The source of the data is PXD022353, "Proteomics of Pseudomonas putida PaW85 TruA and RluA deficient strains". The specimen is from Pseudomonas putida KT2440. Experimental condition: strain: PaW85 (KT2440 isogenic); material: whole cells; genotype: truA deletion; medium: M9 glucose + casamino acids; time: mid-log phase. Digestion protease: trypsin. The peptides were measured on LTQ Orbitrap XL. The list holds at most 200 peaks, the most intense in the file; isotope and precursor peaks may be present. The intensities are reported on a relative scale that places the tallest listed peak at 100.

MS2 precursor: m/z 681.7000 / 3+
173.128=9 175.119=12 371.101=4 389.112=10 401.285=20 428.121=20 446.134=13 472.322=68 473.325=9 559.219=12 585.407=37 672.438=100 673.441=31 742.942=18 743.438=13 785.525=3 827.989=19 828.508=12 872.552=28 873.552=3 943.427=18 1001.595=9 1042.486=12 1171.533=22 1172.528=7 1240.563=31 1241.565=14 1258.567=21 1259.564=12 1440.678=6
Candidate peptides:
1. C[Pyro-carbamidomethyl]SGTGIIRDVESLSLAILR	70%
Neutral mass: 2042.078 Da
What each peak is: 672.44 (y6) | 472.32 (y4) | 585.41 (y5) | 673.44 (y6 M+1) | 1240.56 (b12-H2O) | 872.55 (y8) | 1171.53 (b11) | 1258.57 (b12) | 401.29 (y3) | 428.12 (b5-H2O) | 827.99 (y15²⁺) | 943.43 (b9) | 742.94 (y13²⁺) | 1241.57 (b12-H2O M+1) | 743.44 (y13²⁺ M+1) | 446.13 (b5) | 1259.56 (b12 M+1) | 1042.49 (b10) | 559.22 (b6) | 175.12 (y1) | 389.11 (b4) | 1001.60 (y9) | 473.33 (y4 M+1) | 1172.53 (b11 M+1) | 1440.68 (b14-H2O) | 371.10 (b4-H2O) | 873.55 (y8 M+1) | 785.53 (y7)